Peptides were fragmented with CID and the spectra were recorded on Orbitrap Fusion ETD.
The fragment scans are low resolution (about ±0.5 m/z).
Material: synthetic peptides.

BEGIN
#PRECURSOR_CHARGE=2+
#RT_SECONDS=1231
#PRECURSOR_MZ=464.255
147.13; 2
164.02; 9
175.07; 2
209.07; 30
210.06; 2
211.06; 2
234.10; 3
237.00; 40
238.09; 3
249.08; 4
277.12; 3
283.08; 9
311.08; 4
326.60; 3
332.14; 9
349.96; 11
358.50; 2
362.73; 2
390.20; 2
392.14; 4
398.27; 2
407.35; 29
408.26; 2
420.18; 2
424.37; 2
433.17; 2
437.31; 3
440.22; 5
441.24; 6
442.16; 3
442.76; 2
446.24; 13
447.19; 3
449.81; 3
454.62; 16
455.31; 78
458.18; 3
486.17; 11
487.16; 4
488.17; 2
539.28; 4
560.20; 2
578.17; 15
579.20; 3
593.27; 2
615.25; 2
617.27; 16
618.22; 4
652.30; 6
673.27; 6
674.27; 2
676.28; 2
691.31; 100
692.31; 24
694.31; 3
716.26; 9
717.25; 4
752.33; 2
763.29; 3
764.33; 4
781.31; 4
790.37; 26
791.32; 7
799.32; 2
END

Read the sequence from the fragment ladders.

A neutral mass of 926.495 Da follows from the precursor at m/z 464.255 with charge 2+.

y series, C-terminal end first, starting from the mass of water plus a proton (19.018):
y2 234.10: +215.08 = possibly K/Q + S, or N + T
y4 392.14: +158.04 = possibly A + S, or G + T
y5 578.17: +186.03 = W
y6 691.31: +113.14 = L/I
y7 790.37: +99.06 = V
Delta (MH+ - last y): 137.13 = H

With a proton (1.007) as the starting point, the b ladder from the N-terminus reads:
b2 237.00: +235.99 = possibly H + V
b? 593.27: +356.27 = a gap of unknown composition
b? 694.31: +101.04 = T
b? 781.31: +87.00 = S
From the end of the b ladder to the whole peptide (MH+, less water): 128.18 = K/Q

Across the two ladders, b 593.27 to the complement of y 392.14: 56.90 = G

It matches HVIWGTSK, which is 926.497 Da by calculation. The mass differences alone cannot distinguish L from I or K from Q.

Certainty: very high, 99%
Assigned peaks: 209.07 -> a2; 234.10 -> y2; 237.00 -> b2; 332.14 -> b3-H2O; 392.14 -> y4; 455.31 -> prec-H2O²⁺; 560.20 -> y5-H2O; 578.17 -> y5; 579.20 -> y5+i; 593.27 -> b5; 673.27 -> y6-H2O; 676.28 -> b6-H2O; 691.31 -> y6; 692.31 -> y6+i; 694.31 -> b6; 763.29 -> b7-H2O; 781.31 -> b7; 790.37 -> y7; 791.32 -> y7+i